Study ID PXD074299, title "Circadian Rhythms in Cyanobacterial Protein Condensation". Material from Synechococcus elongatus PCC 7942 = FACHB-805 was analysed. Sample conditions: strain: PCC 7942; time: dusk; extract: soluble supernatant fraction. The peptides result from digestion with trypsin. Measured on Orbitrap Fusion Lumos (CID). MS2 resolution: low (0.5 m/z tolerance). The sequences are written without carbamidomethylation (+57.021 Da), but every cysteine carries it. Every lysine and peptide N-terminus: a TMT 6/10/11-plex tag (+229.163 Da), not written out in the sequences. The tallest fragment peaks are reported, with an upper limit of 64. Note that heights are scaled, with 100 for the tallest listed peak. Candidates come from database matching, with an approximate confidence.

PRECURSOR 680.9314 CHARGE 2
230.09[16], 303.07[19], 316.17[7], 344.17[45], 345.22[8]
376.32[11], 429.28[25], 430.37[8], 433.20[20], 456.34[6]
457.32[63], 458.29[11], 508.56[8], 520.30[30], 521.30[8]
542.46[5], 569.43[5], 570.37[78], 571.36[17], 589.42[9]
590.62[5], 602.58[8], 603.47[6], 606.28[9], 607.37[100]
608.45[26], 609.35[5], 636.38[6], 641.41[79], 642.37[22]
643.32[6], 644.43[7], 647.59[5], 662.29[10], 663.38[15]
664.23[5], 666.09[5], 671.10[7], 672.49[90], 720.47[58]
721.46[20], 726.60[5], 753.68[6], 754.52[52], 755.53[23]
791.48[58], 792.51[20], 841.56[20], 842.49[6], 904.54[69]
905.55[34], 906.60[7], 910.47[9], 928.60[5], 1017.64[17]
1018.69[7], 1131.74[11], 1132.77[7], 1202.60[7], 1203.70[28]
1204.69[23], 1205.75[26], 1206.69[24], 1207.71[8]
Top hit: NILAISSGK
Reliability: 99%
Theoretical neutral mass: 1359.8491 Da
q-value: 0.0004
From protein: Iron-sulfur cluster carrier protein (Synpcc7942_1105, Q31P84)
Residues: 99-107
Precursor neutral mass: 1359.848 Da
Order taken from the database: none
Matched peaks: [(607.37, "y4"), (641.41, "b4"), (570.37, "b3"), (904.54, "y7"), (457.32, "b2"), (720.47, "y5"), (791.48, "y6"), (754.52, "b5"), (344.17, "b1"), (905.55, "y7 isotope"), (520.30, "y3"), (608.45, "y4 isotope"), (429.28, "a2"), (755.53, "b5 isotope"), (642.37, "b4 isotope"), (841.56, "b6"), (433.20, "y2"), (792.51, "y6 isotope"), (721.46, "y5 isotope"), (571.36, "b3 isotope"), (1017.64, "y8"), (458.29, "b2 isotope"), (376.32, "y1"), (910.47, "b7-H2O"), (589.42, "y4-H2O"), (521.30, "y3 isotope"), (1018.69, "y8 isotope"), (316.17, "a1"), (842.49, "b6 isotope"), (928.60, "b7"), (542.46, "a3"), (726.60, "a5")]